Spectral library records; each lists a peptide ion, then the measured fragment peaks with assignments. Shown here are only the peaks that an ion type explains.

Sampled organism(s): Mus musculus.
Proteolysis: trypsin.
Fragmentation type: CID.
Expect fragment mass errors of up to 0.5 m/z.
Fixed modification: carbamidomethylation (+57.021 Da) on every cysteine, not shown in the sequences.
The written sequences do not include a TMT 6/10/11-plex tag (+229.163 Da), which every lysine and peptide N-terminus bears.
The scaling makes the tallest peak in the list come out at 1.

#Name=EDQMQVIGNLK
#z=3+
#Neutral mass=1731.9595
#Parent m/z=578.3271
376.22 | 0.45 (y1+)
377.16 | 0.10 (y1+ 13C)
387.46 | 0.12 (y5++)
436.82 | 0.08 (y6++)
480.88 | 0.52 (b6++)
489.15 | 0.08 (y2+)
537.43 | 1.00 (b7++)
565.56 | 0.22 (b8++)
572.59 | 0.25 (precursor-H2O+++)
603.23 | 0.14 (y3+)
622.90 | 0.10 (b9++)
643.24 | 0.19 (y4-NH3+)
644.17 | 0.07 (y4-NH3+ 13C)
660.29 | 0.27 (y4+)
661.32 | 0.12 (y4+ 13C)
679.16 | 0.49 (b10++)
773.25 | 0.06 (y5+)
861.23 | 0.05 (b5+)
960.32 | 0.11 (b6+)
961.46 | 0.07 (b6+ 13C)
Confidence in the match: secure

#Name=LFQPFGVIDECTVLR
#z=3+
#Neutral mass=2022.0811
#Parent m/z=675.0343
288.19 | 0.23 (y2+)
387.18 | 0.09 (y3+)
488.22 | 0.10 (y4+)
503.47 | 0.27 (y8++)
509.97 | 1.00 (b7++)
552.78 | 0.07 (y9++)
566.53 | 0.74 (b8++)
618.26 | 0.24 (b3+)
619.37 | 0.09 (b3+ 13C)
648.27 | 0.15 (y5+)
649.30 | 0.06 (y5+ 13C)
669.10 | 0.09 (precursor-H2O+++)
688.41 | 0.07 (b10++)
777.27 | 0.10 (y6+)
819.15 | 0.09 (b12++)
862.25 | 0.13 (b5+)
868.78 | 0.33 (b13++)
892.20 | 0.44 (y7+)
893.25 | 0.21 (y7+ 13C)
919.26 | 0.15 (b6+)
920.23 | 0.10 (b6+ 13C)
925.30 | 0.63 (b14++)
1005.25 | 0.27 (y8+)
1018.35 | 0.24 (b7+)
Confidence in the match: secure